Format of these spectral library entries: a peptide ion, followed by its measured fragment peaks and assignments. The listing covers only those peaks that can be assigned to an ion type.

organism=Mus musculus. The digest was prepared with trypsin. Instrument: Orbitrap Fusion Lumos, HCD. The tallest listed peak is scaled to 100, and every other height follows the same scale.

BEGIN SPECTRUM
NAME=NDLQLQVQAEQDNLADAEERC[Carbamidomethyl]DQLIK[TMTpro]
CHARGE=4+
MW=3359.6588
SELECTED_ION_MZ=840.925
|Ion m/z|Intensity|label|
|:---|:---|:---|
|101.0707|11|imm Q|
|202.0819|12|a2|
|228.1343|10|internal QV|
|230.0773|43|b2|
|242.1498|27|internal LQ|
|244.0926|13|internal QD|
|305.2148|11|whole tag|
|325.1501|11|b3-H2O|
|326.1342|8|b3-NH3|
|343.1612|62|b3|
|357.1766|8|internal DLQ|
|358.1361|10|internal QDN|
|370.2091|14|internal QLQ|
|451.3200|100|y1|
|453.2076|7|b4-H2O|
|454.1927|17|b4-NH3|
|471.2202|30|b4|
|564.4046|53|y2|
|567.2744|9|b5-NH3|
|584.3047|25|b5|
|618.8561|13|y7 2+|
|677.4883|15|y3|
|683.3798|22|y8 2+|
|695.3374|8|b6-NH3|
|712.3629|15|b6|
|747.9000|21|y9 2+|
|783.4186|65|y10 2+|
|794.4023|11|b7-NH3|
|805.5439|8|y4|
|811.4331|21|b7|
|876.4497|92|y12 2+|
|932.9893|25|y13 2+|
|990.0138|19|y14 2+|
|1047.5272|28|y15 2+|
|1111.5527|11|y16 2+|
END SPECTRUM
Reliability: confident

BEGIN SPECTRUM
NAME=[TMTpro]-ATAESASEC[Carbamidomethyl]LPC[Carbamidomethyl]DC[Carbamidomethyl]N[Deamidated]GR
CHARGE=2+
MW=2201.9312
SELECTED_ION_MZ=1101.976
|Ion m/z|Intensity|label|
|:---|:---|:---|
|158.0922|5|y1-NH3|
|175.1190|8|y1|
|215.1146|7|y2-NH3|
|232.1407|100|y2|
|276.0655|4|internal C[Carbamidomethyl]D|
|305.2152|4|whole tag|
|329.1567|8|y3-H2O|
|330.1418|5|y3-NH3|
|347.1673|6|y3|
|348.2568|10|a1|
|373.1179|6|internal PC[Carbamidomethyl]D|
|376.2514|20|b1|
|477.2997|13|b2|
|507.1985|38|y4|
|548.3360|11|b3|
|648.1746|7|internal PC[Carbamidomethyl]DC[Carbamidomethyl]N[Deamidated]|
|677.3798|12|b4|
|764.4127|7|b5|
|835.4506|6|b6|
|879.3133|16|y7|
|922.4807|6|b7|
|1051.5219|6|b8|
|1052.5336|7|b8 isotope|
|1093.4597|4|precursor-NH3 2+|
|1211.5643|7|b9|
END SPECTRUM
Reliability: confident

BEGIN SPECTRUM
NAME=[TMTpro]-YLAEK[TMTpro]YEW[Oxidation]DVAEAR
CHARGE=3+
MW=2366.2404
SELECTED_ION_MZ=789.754
|Ion m/z|Intensity|label|
|:---|:---|:---|
|136.0755|34|imm Y|
|158.0921|10|y1-NH3|
|175.1189|69|y1|
|246.1562|86|y2|
|305.2146|47|whole tag|
|375.1987|15|y3|
|440.2822|13|a1|
|446.2397|13|y4|
|468.2786|52|b1|
|545.3039|100|y5|
|581.3629|31|b2|
|652.3984|37|b3|
|660.3350|16|y6|
|753.4316|19|b7 2+|
|793.9102|15|y10 2+|
|794.4114|18|y10 2+ isotope|
|911.9791|26|b9 2+|
|912.4811|49|b9 2+ isotope|
|1154.5033|19|y9|
END SPECTRUM
Reliability: fairly confident